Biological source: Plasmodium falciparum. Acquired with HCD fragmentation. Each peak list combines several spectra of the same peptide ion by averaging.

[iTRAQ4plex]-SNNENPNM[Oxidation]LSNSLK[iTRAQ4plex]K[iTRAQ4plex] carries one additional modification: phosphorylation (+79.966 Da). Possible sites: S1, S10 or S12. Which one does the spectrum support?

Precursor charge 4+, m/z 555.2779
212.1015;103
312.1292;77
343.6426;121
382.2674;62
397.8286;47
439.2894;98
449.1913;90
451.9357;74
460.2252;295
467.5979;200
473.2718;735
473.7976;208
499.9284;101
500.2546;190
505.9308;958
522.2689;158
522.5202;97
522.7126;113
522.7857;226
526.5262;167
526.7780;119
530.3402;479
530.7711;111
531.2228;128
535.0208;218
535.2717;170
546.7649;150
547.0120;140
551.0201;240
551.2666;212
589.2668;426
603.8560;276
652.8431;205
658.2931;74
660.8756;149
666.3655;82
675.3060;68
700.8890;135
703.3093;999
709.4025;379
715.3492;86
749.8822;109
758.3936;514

y4^2+ at 382.2674 and y5^2+ at 439.2894: consistent with S10, not with S12. S10, not S1, is consistent with y10^3+ at 505.9308, b5 at 703.3093 and y10^2+ at 758.3936. The location is S10: [iTRAQ4plex]-SNNENPNM[Oxidation]LS[Phospho]NSLK[iTRAQ4plex]K[iTRAQ4plex].

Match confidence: strong, 85%
Other possibilities: [iTRAQ4plex]-SNNENPNM[Oxidation]LSNS[Phospho]LK[iTRAQ4plex]K[iTRAQ4plex] (very weak, 15%)
Annotation under the best match: 212.1015 is int NP, 382.2674 is y4^2+, 439.2894 is y5^2+, 460.2252 is b3, 473.7976 is y6-98^2+, 505.9308 is y10^3+, 522.7857 is y6^2+, 530.3402 is y7-98^2+, 551.0201 is parent-17^4+, 551.2666 is parent-17^4+ isotope, 589.2668 is b4, 603.8560 is y8-98^2+, 652.8431 is y8^2+, 660.8756 is y9-98^2+, 675.3060 is a5, 703.3093 is b5, 709.4025 is y10-98^2+, 749.8822 is y10-17^2+, 758.3936 is y10^2+